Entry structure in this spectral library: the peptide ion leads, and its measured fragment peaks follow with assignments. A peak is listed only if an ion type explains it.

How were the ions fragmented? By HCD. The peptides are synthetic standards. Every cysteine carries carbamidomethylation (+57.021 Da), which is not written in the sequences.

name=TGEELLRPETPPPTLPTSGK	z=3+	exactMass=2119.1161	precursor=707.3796
102.055;93 immonium E, 129.102;55 y1-18,
131.082;129 a2, 159.077;446 b2,
171.113;59 int(TP-28), 187.071;100 int(GE),
195.112;58 int(PP), 199.108;79 int(TP),
204.134;83 y2, 227.103;77 int(PE),
259.091;117 int(EE), 270.108;62 b3-18,
288.119;262 b3, 291.166;146 y3,
310.140;58 int(PET-18), 316.113;67 int(GEE),
328.150;92 int(PET), 399.152;79 b4-18,
400.729;156 y8^2, 409.244;56 int(PPTL),
417.163;174 b4, 440.248;69 y9-18^2,
449.256;763 y9^2, 471.256;100 y5-18,
484.249;56 int(RPET), 489.267;814 y5,
497.782;1000 y10^2, 530.242;84 b5,
554.786;62 b10-18^2, 563.791;70 b10^2,
602.348;112 y6, 643.334;51 b6,
703.396;99 y7, 739.404;213 y14^2,
795.947;338 y15^2, 799.432;238 b7,
800.451;885 y8, 852.487;312 y16^2,
879.494;58 y9-18, 897.503;893 y9,
917.010;305 y17^2, 950.494;73 b18-17^2,
981.529;190 y18^2, 994.557;299 y10,
997.527;60 a9, 1010.043;175 y19^2,
1025.523;239 b9, 1098.577;198 a10,
1108.561;316 b10-18, 1126.573;657 b10
Match probability: 0.99

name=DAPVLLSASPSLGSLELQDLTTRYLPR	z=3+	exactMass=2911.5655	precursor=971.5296
159.077;24 a2, 169.133;200 int(PV-28),
197.128;191 int(PV), 255.147;22 y2-17,
268.166;20 int(APV), 272.172;46 y2,
284.124;201 b3, 310.212;210 int(PVL),
355.197;89 a4, 383.192;219 b4,
385.255;19 y3, 423.299;41 int(PVLL),
468.282;53 a5, 478.266;16 b5-18,
496.276;168 b5, 510.306;46 y8^2,
548.320;25 y4, 581.365;28 a6,
609.361;63 b6, 688.389;53 y11^2,
696.392;19 b7, 752.913;19 y12^2,
852.964;17 y14^2, 881.477;52 y15^2,
889.485;17 y7-17, 938.017;25 y16^2,
981.537;39 y17^2, 1002.562;21 y8-17,
1019.600;138 y8, 1021.061;20 y18-18^2,
1030.063;546 y18^2, 1064.575;33 y19-18^2,
1073.578;512 y19^2, 1100.098;26 y20-18^2,
1109.100;381 y20^2, 1143.612;80 y21-18^2,
1152.619;1000 y21^2, 1200.158;54 y22-18^2,
1209.150;636 y22^2, 1245.652;17 y10-17,
1256.693;27 y23-18^2, 1265.692;294 y23^2,
1315.236;51 y24^2, 1358.747;19 y11-17,
1363.752;17 y25^2, 1744.915;16 y15-17
Match probability: 0.99